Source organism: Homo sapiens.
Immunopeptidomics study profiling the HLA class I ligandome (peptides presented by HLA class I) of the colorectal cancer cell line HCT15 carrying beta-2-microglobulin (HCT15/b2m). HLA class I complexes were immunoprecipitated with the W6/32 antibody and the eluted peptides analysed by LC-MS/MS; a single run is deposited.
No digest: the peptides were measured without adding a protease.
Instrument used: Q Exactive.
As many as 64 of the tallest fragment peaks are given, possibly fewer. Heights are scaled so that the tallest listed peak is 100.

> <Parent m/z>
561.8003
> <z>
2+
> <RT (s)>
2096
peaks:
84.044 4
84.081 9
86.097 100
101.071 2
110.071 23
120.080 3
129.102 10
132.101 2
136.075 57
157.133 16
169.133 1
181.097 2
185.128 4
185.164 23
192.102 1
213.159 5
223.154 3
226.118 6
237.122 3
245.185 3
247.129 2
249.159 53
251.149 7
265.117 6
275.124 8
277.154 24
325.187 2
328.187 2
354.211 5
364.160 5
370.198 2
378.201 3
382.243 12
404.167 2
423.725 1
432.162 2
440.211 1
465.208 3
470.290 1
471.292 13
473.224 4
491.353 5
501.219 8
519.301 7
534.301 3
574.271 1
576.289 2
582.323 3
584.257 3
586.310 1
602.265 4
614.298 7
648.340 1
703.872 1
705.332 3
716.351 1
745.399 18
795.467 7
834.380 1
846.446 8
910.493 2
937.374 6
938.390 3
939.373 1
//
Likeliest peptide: LYTPEHHLI
Probability correct: 99%
Not ruled out: nothing close
Modified residues: none; Formula: C53H79N13O14; Theoretical neutral mass: 1121.5869 Da; Mass error: -0.8 ppm; Intensity explained: 70%; Cleavages seen: 7 of 8; Taxon: Homo sapiens; Neutral mass: 1121.586 Da
Ions assigned: 84.04 is immonium E-H2O; 86.10 is immonium L/I; 110.07 is immonium H; 132.10 is y1; 136.08 is immonium Y; 223.15 is internal HL-CO; 237.12 is internal YT-CO; 245.19 is y2; 247.13 is internal HH-CO; 249.16 is a2; 251.15 is internal HL; 265.12 is internal YT; 275.12 is internal HH; 277.15 is b2; 364.16 is internal PEH; 378.20 is b3; 382.24 is y3; 404.17 is internal EHH; 423.73 is y7++; 465.21 is internal TPEH; 501.22 is internal PEHH; 519.30 is y4; 614.30 is internal PEHHL; 648.34 is y5; 745.40 is y6; 846.45 is y7